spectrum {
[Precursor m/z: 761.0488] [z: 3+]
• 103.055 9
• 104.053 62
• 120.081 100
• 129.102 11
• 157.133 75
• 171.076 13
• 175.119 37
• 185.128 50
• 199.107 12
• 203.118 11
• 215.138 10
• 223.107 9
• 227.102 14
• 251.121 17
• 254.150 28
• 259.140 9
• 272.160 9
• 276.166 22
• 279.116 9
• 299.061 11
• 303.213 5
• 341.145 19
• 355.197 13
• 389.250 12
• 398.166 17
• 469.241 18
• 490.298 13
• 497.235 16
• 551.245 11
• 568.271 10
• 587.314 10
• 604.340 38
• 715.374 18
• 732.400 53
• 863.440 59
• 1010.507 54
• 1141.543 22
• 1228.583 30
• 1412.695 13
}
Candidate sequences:
* ALSTPENGVALSMFMQNTLTR (confidence 0.99)
Calculated mass: 2280.1242 Da; Precursor error: +0.1 ppm; Matched intensity: 90%; Backbone bonds with an ion: 13 of 20; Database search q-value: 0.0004; Protein: Ethylmalonyl-CoA decarboxylase (Echdc1, Q6AYG5); Residues: 114-134; Species: Rattus norvegicus; Neutral mass: 2280.125 Da
Fragment annotation:
104.05 imm(M)
120.08 imm(F)
157.13 a2
175.12 y1
185.13 b2
199.11 int(TP)
215.14 int(TL)
227.10 int(PE)
251.12 int(MF-CO)
254.15 b3-H2O
259.14 y2-NH3
272.16 b3
276.17 y2
279.12 int(MF)
341.15 int(PEN)
355.20 b4-H2O
389.25 y3
398.17 int(PENG)
490.30 y4
497.24 int(PENGV)
568.27 int(PENGVA)
587.31 y5-NH3
604.34 y5
715.37 y6-NH3
732.40 y6
863.44 y7
1010.51 y8
1141.54 y9
1228.58 y10
1412.70 y12

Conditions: Sample origin: Rattus norvegicus. Sample conditions: method: nanoLC-MS/MS, data-dependent acquisition, label-free. The protease used was trypsin.